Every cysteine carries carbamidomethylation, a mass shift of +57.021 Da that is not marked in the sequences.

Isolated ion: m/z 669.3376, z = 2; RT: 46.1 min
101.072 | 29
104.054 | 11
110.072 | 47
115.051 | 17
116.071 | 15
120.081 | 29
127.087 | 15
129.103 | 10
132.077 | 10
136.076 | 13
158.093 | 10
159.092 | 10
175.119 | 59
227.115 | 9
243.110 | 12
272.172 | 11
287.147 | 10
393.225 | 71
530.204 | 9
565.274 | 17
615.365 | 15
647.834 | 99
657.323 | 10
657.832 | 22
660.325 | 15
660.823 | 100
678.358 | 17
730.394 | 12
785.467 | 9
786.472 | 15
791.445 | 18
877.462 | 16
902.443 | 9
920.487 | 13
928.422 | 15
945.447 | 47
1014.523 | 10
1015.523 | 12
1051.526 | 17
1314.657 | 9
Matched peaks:
175.119 → y1
393.225 → y3
565.274 → y5
678.358 → y6
791.445 → y7
920.487 → y8
1051.526 → y9
287.147 → b2
945.447 → b8
158.093 → y1-NH3
530.204 → b4-NH3
928.422 → b8-NH3
660.823 → precursor-NH3^2
104.054 → immonium M
120.081 → immonium F
Peptide call: (carb)-SRMELLGDFAR
Match confidence: very likely
Chemical formula: C56H92N18O18S | Cleavages seen: 7 of 10 | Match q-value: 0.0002 | Precursor neutral mass: 1336.661 Da

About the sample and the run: The sample originates from Candidatus Nitrospira inopinata. The digest was prepared with trypsin. The mass spectrometer used was Q Exactive HF, with HCD as the fragmentation method.